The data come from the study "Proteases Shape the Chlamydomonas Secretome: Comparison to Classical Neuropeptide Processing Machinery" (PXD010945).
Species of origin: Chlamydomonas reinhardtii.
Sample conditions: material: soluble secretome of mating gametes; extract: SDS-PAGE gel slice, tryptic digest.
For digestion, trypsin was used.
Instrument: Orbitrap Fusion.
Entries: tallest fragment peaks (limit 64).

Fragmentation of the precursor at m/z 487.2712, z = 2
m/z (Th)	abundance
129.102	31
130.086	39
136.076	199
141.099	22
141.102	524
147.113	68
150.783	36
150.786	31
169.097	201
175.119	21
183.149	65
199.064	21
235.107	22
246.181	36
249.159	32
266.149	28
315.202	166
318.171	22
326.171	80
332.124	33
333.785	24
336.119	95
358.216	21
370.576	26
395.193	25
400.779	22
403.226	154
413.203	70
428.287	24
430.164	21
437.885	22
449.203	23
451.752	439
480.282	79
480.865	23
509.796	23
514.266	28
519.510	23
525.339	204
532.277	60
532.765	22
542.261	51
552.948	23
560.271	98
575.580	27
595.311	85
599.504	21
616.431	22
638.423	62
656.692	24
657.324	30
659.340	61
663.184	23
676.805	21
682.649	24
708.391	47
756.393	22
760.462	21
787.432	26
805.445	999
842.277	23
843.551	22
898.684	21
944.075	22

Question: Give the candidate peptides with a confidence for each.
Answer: APPIDSFVK [very high]

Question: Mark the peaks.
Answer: {"147.113": "y1", "246.181": "y2", "480.282": "y4", "595.311": "y5", "708.391": "y6", "805.445": "y7", "403.226": "y7^2+", "451.752": "y8^2+", "169.097": "b2", "266.149": "b3", "129.102": "y1-18", "130.086": "y1-17", "787.432": "y7-18", "141.102": "a2", "235.107": "int. SF", "326.171": "int. PID", "413.203": "int. PIDS", "449.203": "int. DSFV", "560.271": "int. PIDSF", "657.324": "int. PPIDSF", "659.340": "int. PIDSFV"}

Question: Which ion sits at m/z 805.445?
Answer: m/z 805.445 represents y7, namely the last 7 residues (PIDSFVK), charge 1+.

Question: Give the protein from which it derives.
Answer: Uncharacterized protein (CHLRE_07g332300v5, A0A2K3DJX6), residues 211 to 219.

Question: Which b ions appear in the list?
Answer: b2 and b3.

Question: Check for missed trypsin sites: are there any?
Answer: No missed cleavages.